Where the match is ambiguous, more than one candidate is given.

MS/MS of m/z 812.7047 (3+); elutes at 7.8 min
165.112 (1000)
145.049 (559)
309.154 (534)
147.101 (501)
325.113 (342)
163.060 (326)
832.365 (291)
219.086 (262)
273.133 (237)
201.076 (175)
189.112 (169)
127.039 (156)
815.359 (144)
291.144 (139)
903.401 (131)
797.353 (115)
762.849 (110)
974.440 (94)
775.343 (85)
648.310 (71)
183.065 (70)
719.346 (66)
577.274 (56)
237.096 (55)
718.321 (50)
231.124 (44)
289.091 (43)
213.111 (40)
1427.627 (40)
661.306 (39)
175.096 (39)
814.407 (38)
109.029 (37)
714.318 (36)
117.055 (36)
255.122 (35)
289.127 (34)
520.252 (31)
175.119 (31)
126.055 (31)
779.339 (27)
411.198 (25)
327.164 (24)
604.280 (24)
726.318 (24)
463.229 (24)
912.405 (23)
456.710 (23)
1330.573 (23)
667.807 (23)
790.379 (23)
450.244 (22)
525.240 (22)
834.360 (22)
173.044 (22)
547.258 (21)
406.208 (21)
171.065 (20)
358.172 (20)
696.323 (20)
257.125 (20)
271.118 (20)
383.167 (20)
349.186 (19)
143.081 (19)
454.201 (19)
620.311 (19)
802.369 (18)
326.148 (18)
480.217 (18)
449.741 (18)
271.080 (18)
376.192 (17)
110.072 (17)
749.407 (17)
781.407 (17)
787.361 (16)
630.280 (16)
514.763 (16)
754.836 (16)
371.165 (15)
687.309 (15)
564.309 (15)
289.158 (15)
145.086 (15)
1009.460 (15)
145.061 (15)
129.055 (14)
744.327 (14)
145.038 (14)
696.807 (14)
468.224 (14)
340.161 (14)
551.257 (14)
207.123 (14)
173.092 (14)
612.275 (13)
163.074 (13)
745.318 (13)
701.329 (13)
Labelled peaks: 175.119 = y1 +R, 289.158 = y2 +N, 145.086 = y2 2+, 376.192 = y3 +S, 547.258 = y5 +GN, 604.280 = y6 +G, 661.306 = y7 +G, 718.321 = y8 +G, 775.343 = y9 +G, 832.365 = y10 +G, 903.401 = y11 +A, 974.440 = y12 +A, 1330.573 = y18, 1427.627 = y19 +P, 714.318 = y19 2+, 762.849 = y20 2+ +P, 173.092 = b2 +AT, 358.172 = b5 +GGA, 630.280 = b9, 687.309 = b10 +G, 744.327 = b11 +G, 815.359 = b12 +A, 912.405 = b13 +P, 1009.460 = b14 +P, 802.369 = y21-H2O 2+, 340.161 = b5-H2O, 411.198 = b6-H2O, 468.224 = b7-H2O, 525.240 = b8-H2O, 612.275 = b9-H2O, 726.318 = b11-H2O, 797.353 = b12-H2O, 257.125 = int. GGAA, 309.154 = int. PPGG, 326.148 = int. PGGGG, 349.186 = int. PPPG, 383.167 = int. PGGGGG, 406.208 = int. PPPGG, 463.229 = int. PPPGGG
Sequence: ATGGAAGGSGGAPPPGGGGGAAAGGGGGGNSNR
Est. probability: 99%
Modifications: none
Calculated monoisotopic mass: 2435.0922 Da
Precursor error: +0.0 ppm
Cleavages seen: 20 of 32
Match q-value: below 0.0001
From protein: Flagellar associated protein (CHLRE_12g536600v5, A0A2K3D574)
Protein positions: 1243-1275
Organism: Chlamydomonas reinhardtii
Observed mass: 2435.092 Da
Residues whose order the peaks leave open: A1-T2, G3-A5, A6-S9, G16-A21, G29-N30

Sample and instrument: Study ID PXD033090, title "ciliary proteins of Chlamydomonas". The sample material stems from Chlamydomonas reinhardtii. Sample conditions: strain: 21gr (CC-1690, mt+); genotype: wild type; material: cilia. Cleaved with trypsin. Run on Q Exactive HF, fragmented with HCD.